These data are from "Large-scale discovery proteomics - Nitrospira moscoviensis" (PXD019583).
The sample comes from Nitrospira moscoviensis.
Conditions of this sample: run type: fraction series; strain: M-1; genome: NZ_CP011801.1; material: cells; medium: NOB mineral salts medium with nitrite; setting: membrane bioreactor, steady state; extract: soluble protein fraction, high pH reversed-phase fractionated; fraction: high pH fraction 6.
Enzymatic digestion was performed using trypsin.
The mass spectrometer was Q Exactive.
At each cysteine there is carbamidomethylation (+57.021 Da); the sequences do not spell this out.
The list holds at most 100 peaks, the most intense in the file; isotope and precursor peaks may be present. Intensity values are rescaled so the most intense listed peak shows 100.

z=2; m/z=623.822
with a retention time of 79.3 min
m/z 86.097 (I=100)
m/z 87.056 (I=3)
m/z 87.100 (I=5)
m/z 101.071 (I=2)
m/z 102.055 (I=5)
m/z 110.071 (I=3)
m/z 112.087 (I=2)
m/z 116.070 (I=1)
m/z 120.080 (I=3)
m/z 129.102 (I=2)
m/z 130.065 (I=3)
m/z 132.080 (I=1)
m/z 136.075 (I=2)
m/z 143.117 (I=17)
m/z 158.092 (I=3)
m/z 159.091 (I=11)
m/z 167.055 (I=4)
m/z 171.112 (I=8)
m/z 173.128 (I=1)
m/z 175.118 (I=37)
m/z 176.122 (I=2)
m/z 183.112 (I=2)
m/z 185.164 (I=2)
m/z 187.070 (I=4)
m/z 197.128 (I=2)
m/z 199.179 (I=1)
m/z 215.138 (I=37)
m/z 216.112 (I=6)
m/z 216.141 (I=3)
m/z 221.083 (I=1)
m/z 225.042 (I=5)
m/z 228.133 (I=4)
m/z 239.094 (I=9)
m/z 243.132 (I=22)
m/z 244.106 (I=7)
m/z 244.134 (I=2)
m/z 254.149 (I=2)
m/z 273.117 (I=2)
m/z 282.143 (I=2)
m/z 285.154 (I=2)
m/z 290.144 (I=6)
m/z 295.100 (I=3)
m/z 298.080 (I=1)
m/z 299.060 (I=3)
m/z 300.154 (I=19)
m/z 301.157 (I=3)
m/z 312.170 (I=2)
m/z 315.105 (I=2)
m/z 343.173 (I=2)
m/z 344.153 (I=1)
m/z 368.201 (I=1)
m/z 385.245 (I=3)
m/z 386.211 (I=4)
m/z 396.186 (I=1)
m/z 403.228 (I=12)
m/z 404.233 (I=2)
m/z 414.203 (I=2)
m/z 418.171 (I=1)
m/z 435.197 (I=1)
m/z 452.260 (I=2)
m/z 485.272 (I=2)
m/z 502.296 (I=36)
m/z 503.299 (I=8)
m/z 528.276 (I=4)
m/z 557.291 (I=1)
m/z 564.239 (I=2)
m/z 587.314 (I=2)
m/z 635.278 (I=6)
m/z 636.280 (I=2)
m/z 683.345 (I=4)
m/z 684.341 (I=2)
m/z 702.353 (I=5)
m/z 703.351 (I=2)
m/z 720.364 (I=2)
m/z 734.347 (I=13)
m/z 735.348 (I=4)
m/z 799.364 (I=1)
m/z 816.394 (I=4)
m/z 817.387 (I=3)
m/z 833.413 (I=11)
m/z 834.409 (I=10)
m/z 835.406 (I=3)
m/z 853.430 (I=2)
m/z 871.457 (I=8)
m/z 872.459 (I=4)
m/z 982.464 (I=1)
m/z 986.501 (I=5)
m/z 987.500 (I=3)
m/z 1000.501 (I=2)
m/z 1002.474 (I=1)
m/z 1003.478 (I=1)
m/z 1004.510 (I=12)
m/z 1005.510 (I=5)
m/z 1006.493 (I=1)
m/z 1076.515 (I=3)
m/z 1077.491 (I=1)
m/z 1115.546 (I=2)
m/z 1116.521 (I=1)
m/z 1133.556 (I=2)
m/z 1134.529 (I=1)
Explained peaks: 86.097 [imm L/I], 215.138 [a2], 175.118 [y1], 502.296 [y4], 243.132 [b2], 300.154 [b3], 143.117 [int(GL-CO)], 403.228 [y3], 1004.510 [y8], 159.091 [imm W], 171.112 [int(GL)], 503.299 [y4 iso1], 290.144 [y2], 986.501 [y8-H2O], 87.100 [imm L/I iso1], 1005.510 [y8 iso1], 102.055 [imm E], 702.353 [y5-H2O], 228.133 [int(LN)], 816.394 [y6-H2O], 187.070 [int(EG)], 216.141 [a2 iso1], 987.500 [y8-H2O iso1], 158.092 [y1-NH3], 817.387 [y6-NH3], 301.157 [b3 iso1], 87.056 [imm N], 1133.556 [y9], 273.117 [y2-NH3], 112.087 [imm R-NH3], 404.233 [y3 iso1], 703.351 [y5-H2O iso1], 282.143 [b3-H2O], 1115.546 [y9-H2O], 285.154 [int(GLN)], 244.134 [b2 iso1], 720.364 [y5], 176.122 [y1 iso1], 485.272 [y4-NH3], 1116.521 [y9-NH3]
Peptide call: IEGLNW[Dioxidation]VLDR - 90%
Modifications: dioxidation on W6
Formula: C55H87N15O18
Bonds covered: 8 of 9
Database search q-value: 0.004
Taxon: Nitrospira moscoviensis
Measured neutral mass: 1245.629 Da